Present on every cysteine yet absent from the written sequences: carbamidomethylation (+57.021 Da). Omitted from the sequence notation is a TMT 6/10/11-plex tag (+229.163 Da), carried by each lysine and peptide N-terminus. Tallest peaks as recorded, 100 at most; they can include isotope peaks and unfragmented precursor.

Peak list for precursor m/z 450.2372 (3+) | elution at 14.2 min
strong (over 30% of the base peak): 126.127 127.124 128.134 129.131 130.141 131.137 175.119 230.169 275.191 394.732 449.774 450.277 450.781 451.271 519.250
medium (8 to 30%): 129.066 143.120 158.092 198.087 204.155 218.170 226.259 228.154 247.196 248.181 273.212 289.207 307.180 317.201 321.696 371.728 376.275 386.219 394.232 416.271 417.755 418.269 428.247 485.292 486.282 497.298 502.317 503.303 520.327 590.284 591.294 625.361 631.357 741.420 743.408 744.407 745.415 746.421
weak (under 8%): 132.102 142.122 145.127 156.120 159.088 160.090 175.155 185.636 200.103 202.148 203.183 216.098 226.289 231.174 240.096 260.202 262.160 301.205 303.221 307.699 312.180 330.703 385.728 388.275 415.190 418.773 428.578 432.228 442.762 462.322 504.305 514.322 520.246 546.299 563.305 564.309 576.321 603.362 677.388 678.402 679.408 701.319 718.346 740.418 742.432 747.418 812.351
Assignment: SVSQQASQER
Certainty: near certain, 99%
Modifications: only the fixed ones; Molecular formula: C51[13C]4H94N17[15N]O21; Monoisotopic mass: 1347.6945 Da; Error: -3.5 ppm; Share of listed intensity explained: 49%; Cleavages seen: 8 of 9; From protein: Phosphatidylinositide phosphatase SAC2 (INPP5F, Q9Y2H2); Organism: Homo sapiens; Observed mass: 1347.690 Da; Residues whose order the peaks leave open: Q8-E9
Peak assignments:
reporter: 126.13
reporter: 127.12
reporter: 128.13
reporter: 129.13
reporter: 130.14
reporter: 131.14
y1-NH3: 158.09
y1: 175.12
cleaved tag: 230.17
cleaved tag iso1: 231.17
a1: 289.21
b1: 317.20
a2: 388.28
y3-NH3: 415.19
b2: 416.27
y3: 432.23
b3-H2O: 485.29
b3: 503.30
b3 iso1: 504.31
y4: 519.25
y5: 590.28
a4: 603.36
b4: 631.36
y6-NH3: 701.32
y6: 718.35
b5-H2O: 741.42

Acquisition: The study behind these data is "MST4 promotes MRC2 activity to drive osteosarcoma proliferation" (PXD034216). The sample was sourced from Homo sapiens. The digesting enzyme was trypsin. MS/MS on Orbitrap Fusion, fragmentation by HCD.